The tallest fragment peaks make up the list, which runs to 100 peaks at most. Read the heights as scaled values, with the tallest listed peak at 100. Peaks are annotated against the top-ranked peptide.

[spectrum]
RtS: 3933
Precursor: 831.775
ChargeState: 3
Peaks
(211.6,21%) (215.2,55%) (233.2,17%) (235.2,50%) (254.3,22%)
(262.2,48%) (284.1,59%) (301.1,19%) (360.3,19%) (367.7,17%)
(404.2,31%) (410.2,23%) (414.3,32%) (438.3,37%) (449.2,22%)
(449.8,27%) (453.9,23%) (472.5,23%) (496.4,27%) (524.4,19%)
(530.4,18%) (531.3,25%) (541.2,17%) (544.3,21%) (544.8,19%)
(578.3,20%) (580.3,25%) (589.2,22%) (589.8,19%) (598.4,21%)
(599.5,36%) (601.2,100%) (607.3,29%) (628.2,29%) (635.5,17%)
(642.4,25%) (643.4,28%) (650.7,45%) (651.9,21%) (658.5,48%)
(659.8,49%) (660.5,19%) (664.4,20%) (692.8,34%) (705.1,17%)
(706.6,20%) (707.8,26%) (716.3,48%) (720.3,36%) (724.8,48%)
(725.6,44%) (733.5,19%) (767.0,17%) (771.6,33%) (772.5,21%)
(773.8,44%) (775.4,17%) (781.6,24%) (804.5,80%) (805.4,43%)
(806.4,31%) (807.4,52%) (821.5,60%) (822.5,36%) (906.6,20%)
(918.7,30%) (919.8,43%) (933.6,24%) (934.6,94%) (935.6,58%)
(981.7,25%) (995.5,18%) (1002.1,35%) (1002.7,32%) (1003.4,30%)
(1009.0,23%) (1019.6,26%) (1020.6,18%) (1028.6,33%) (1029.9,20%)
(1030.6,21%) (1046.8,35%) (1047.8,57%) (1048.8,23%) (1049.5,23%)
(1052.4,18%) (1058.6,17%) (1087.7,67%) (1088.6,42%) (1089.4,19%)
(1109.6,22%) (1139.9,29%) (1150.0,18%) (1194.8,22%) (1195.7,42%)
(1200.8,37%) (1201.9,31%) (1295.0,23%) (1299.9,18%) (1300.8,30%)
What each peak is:
m/z 601.2: b12^2
m/z 934.6: y8
m/z 804.5: b8
m/z 1087.7: b11
m/z 821.5: y7
m/z 935.6: y8 iso1
m/z 1047.8: y9
m/z 215.2: y2
m/z 650.7: b13^2
m/z 805.4: b8 iso1
m/z 1088.6: b11 iso1
m/z 438.3: b4
m/z 1200.8: b12
m/z 822.5: y7 iso1
m/z 1028.6: y19^2
m/z 1201.9: b12 iso1
m/z 1048.8: y9 iso1
m/z 1194.8: y10
m/z 449.2: y4
m/z 1030.6: y9-17
m/z 544.3: b11^2
m/z 706.6: y6
m/z 524.4: y9^2
m/z 301.1: b3
m/z 1299.9: b13
Call: GNEHPGVIPADLVFIIDEKPHPV [confident, 99%]
Explained intensity: 34% | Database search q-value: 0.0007 | Stretches of unproven order: G1-E3, P5-I8, P9-D11, E18-K19, P20-H21, P22-V23

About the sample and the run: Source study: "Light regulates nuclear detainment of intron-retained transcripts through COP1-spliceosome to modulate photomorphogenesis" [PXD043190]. The sample derives from Arabidopsis thaliana. Recorded for this sample: genotype: DCS4 overexpression (Flag tag); treatment: immunoprecipitation bait DCS4 (Flag tag). The protease used was trypsin. Measured on Orbitrap Fusion (HCD). The fragment scans are low resolution (about ±0.5 m/z).